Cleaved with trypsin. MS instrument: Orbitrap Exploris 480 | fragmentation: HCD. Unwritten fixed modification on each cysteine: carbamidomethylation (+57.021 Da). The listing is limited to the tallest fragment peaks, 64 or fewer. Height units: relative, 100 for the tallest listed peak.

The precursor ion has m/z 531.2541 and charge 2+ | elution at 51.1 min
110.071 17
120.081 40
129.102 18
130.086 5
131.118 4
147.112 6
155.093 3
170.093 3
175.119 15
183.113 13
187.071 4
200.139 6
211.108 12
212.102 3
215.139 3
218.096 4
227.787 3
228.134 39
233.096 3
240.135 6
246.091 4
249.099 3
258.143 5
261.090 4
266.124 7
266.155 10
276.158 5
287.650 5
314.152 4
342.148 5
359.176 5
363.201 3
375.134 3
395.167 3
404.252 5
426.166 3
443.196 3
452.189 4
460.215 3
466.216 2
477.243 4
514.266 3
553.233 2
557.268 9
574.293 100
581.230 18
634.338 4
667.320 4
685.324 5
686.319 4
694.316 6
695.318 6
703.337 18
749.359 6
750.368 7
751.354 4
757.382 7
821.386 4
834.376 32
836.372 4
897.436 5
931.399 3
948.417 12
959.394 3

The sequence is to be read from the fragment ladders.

Precursor at m/z 531.2541 and 2+, hence neutral mass 1060.494 Da.

Starting from water plus a proton (19.018), the y series reads from the C-terminus:
y1 175.119: +156.101 = R
y3 363.201: +188.082 = perhaps S + T (order unknown)
y4 477.243: +114.042 = N
y5 574.293: +97.050 = P
y6 703.337: +129.044 = E
y7 834.376: +131.039 = M
y8 948.417: +114.041 = N
The whole peptide (MH+) lies 113.08 above the last y ion, matching L/I

b ladder (N-terminus first), start = proton (1.007):
b2 228.134: +227.127 = perhaps A + R, or L/I + N, or Q + V (order unknown)
b3 359.176: +131.042 = M

So far the sequence reads LNMEPN{188.082}R, with masses in place of the unread parts. Any L could be I.

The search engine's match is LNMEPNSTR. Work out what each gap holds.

188.082 = ST (calculated 188.080)
The peptide's calculated mass is 1060.497 Da.

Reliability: firm
Interpreted peaks: 574.29 y5+ | 228.13 b2+ | 834.38 y7+ | 703.34 y6+ | 175.12 y1+ | 211.11 b2-NH3+ | 948.42 y8+ | 557.27 y5-NH3+ | 200.14 a2+ | 342.15 b3-NH3+ | 685.32 y6-H2O+ | 287.65 y5++ | 359.18 b3+ | 218.10 internal-NM-CO | 246.09 internal-NM | 477.24 y4+ | 261.09 internal-ME | 212.10 internal-PN | 375.13 internal-NME | 460.22 y4-NH3+ | 931.40 y8-NH3+ | 363.20 y3+ | 233.10 internal-ME-CO
Apparently also in the isolation window: HQEGEIFDTEKEK (3+), giving 147.11 y1+ | 266.12 b2+ | 276.16 y2+ | 395.17 b3+ | 404.25 y3+ | 452.19 b4+ | 581.23 b5+ | 634.34 y5+ | 694.32 b6+